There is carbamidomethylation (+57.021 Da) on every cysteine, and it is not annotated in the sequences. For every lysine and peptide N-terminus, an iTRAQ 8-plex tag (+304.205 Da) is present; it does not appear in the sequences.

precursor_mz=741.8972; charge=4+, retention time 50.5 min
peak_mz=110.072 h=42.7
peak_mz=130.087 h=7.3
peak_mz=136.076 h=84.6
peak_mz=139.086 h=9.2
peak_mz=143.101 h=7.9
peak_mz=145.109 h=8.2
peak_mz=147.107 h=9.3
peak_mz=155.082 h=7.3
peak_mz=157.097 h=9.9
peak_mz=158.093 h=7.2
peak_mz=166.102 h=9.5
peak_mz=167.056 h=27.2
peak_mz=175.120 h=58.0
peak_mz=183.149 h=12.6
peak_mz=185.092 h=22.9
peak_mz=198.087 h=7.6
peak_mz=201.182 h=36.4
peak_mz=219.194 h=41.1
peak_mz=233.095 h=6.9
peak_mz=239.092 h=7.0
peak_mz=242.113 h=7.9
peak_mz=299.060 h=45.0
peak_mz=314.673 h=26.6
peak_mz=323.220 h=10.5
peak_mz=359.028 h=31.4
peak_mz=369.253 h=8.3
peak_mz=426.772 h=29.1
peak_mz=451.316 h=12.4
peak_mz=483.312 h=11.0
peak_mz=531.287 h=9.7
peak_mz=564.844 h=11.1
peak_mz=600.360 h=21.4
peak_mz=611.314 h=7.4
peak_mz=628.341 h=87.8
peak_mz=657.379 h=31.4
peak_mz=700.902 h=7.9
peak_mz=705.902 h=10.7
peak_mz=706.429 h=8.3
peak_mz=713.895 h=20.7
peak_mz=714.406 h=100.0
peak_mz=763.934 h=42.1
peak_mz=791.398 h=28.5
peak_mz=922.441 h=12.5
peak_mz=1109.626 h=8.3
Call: KDLYANNVLSGGTTMYPGIADR [high, 99%]
Modifications: only the fixed ones
Chemical formula: C116[13C]14H210N34[15N]2O40S
Calculated monoisotopic mass: 2963.5636 Da
Precursor error: -1.3 ppm
Backbone bonds with an ion: 13 of 21
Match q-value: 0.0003
Precursor neutral mass: 2963.560 Da
Order taken from the database: L9-T14, G18-D21
Peak labels:
136.076	imm. Y
155.082	int PG
158.093	y1-17
175.120	y1
233.095	int TM
314.673	y6^2
369.253	b1^2
426.772	b2^2
483.312	b3^2
531.287	y5
564.844	b4^2
600.360	b5^2
611.314	y6-17
628.341	y6
657.379	b6^2
705.902	b7-17^2
714.406	b7^2
763.934	b8^2
791.398	y7
922.441	y8

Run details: Cleavage enzyme: trypsin. The measurements were made on Q Exactive.